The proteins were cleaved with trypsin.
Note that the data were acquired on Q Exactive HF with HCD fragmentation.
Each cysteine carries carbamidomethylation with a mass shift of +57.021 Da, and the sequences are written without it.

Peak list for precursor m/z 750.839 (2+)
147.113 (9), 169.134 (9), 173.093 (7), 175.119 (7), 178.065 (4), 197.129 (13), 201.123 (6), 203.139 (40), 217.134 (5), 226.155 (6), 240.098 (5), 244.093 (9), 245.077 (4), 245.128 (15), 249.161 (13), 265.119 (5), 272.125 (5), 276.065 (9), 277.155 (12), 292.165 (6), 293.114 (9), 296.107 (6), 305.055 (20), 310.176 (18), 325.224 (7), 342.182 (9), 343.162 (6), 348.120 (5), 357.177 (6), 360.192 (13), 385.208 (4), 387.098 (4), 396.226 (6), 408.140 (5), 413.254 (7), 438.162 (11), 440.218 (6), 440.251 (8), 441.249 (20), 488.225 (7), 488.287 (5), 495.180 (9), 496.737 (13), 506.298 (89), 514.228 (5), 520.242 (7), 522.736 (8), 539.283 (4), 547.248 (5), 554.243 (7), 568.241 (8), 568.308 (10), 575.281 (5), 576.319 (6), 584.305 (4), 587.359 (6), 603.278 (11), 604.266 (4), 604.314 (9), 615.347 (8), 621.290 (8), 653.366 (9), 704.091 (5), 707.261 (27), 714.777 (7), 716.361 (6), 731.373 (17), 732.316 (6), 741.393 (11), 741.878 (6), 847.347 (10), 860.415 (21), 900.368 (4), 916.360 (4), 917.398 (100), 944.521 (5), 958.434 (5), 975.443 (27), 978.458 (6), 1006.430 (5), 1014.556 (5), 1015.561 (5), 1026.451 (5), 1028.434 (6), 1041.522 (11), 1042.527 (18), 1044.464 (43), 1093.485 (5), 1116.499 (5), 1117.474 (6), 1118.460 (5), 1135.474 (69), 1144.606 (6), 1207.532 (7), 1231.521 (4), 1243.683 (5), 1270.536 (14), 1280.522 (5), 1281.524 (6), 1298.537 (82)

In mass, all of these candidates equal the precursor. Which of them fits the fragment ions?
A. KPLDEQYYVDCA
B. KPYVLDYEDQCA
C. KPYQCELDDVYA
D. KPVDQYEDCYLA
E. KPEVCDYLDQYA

D, which is KPVDQYEDCYLA.

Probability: 99%
Peak labels: y2 = 203.139, b2 = 226.155, b3 = 325.224, VDQ internal = 343.162, YED internal = 408.140, PVDQ internal = 440.218, b4 = 440.251, b8++ = 488.225, b9++ = 568.241, b5 = 568.308, PVDQY internal = 603.278, b6 = 731.373, PVDQYE internal = 732.316, b7 = 860.415, b8 = 975.443, b9-H2O = 1117.474, b9 = 1135.474, a10 = 1270.536, b10-H2O = 1280.522, b10-H2O iso1 = 1281.524, b10 = 1298.537